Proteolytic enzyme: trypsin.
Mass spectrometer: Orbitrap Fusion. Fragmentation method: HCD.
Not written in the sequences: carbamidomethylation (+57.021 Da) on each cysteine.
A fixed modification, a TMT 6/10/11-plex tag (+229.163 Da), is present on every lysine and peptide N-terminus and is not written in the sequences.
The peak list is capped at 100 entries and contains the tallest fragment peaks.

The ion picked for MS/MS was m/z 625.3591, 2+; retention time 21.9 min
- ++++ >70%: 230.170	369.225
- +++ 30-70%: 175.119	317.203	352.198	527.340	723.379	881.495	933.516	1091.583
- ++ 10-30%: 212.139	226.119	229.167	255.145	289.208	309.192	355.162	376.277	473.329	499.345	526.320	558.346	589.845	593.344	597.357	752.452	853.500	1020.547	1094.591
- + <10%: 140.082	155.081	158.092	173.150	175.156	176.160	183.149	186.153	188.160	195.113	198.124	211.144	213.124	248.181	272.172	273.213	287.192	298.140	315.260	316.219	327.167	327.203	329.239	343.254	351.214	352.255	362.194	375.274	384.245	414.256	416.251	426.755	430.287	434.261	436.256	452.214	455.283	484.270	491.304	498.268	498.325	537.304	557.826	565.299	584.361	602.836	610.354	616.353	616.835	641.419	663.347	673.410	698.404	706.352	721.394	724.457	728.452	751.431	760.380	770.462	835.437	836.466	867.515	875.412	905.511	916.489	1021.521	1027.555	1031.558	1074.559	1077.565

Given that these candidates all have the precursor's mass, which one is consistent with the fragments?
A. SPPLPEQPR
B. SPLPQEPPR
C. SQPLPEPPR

Candidate B.

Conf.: secure, 99%
What each peak is:
y1-NH3: 158.092
y1: 175.119
PL-CO internal: 183.149
PP internal: 195.113
PQ-CO internal: 198.124
PL internal: 211.144
PQ internal: 226.119
intact tag: 230.170
y2-NH3: 255.145
y2: 272.172
a1: 289.208
b1: 317.203
y3-H2O: 351.214
y3-NH3: 352.198
PQE internal: 355.162
y6++: 362.194
y3: 369.225
b2: 414.256
PLPQ internal: 436.256
PQEP internal: 452.214
y4: 498.268
a3: 499.345
b3: 527.340
PLPQE internal: 565.299
precursor-H2O++: 616.353
y6-NH3: 706.352
y6: 723.379
a5: 724.457
b5: 752.452
y7: 836.466
a6: 853.500
b6: 881.495
y8-NH3: 916.489
y8: 933.516